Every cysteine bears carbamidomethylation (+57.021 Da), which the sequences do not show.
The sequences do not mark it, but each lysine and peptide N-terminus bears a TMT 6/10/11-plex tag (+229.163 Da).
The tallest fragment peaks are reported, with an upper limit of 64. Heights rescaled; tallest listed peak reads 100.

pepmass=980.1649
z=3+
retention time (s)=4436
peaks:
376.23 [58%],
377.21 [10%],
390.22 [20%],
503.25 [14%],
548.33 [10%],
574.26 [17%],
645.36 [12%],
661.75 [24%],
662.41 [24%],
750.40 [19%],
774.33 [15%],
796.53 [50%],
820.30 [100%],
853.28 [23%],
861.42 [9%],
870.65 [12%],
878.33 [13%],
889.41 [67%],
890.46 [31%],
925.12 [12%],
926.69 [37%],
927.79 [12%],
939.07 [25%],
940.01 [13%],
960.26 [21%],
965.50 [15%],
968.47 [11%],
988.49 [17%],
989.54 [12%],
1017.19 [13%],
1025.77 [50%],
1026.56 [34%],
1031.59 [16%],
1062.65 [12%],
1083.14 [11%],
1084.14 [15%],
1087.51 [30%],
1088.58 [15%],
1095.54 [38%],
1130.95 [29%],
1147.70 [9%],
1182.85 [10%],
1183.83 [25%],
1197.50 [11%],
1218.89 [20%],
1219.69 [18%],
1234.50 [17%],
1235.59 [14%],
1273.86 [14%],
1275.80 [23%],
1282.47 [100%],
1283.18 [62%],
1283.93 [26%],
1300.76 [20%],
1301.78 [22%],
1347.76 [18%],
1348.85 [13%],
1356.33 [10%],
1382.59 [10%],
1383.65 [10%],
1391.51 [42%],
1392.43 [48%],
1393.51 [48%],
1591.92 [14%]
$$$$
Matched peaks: 376.23 y1, 548.33 y3, 750.40 y5, 878.33 y6, 1062.65 y8, 1300.76 y10, 1591.92 y13, 796.53 y13^2, 853.28 y14^2, 926.69 y15^2, 1025.77 y17^2, 1083.14 y18^2, 1147.70 y19^2, 1218.89 y21^2, 390.22 b1, 503.25 b2, 574.26 b3, 645.36 b4, 774.33 b5, 889.41 b6, 988.49 b7, 1087.51 b8, 1234.50 b9, 1347.76 b10, 820.30 b13^2, 870.65 b14^2, 939.07 b15^2, 1095.54 b18^2, 1130.95 b19^2, 1282.47 b22^2, 662.41 y4-NH3, 965.50 b16-H2O^2, 377.21 y1 iso1, 890.46 b6 iso1, 989.54 b7 iso1, 1088.58 b8 iso1, 1235.59 b9 iso1, 1348.85 b10 iso1
Proposed peptide: CLAAEDVVFIGPDTHAIQAMGDK with a sodium ion in place of a proton (+21.982 Da) (unlocalised)
Estimated confidence: 0.90
Runners-up: nothing close
Protein match: Propionyl-CoA carboxylase alpha chain, mitochondrial (PCCA, P05165)
Protein positions: 155-177
Protein's organism: Homo sapiens
Observed mass: 2937.473 Da

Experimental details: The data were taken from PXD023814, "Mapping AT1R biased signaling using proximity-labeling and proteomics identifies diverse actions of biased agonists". The sample originates from Homo sapiens. The sample: material: cells (streptavidin-enriched proximity-labeled proteins); genotype: doxycycline-inducible AT1R-APEX overexpression; extract: biotin-streptavidin enrichment; method: TMT multiplexed labeling, Orbitrap. Proteins were subjected to digestion with trypsin. For these spectra the fragmentation method was CID. Expect fragment mass errors of up to 0.5 m/z.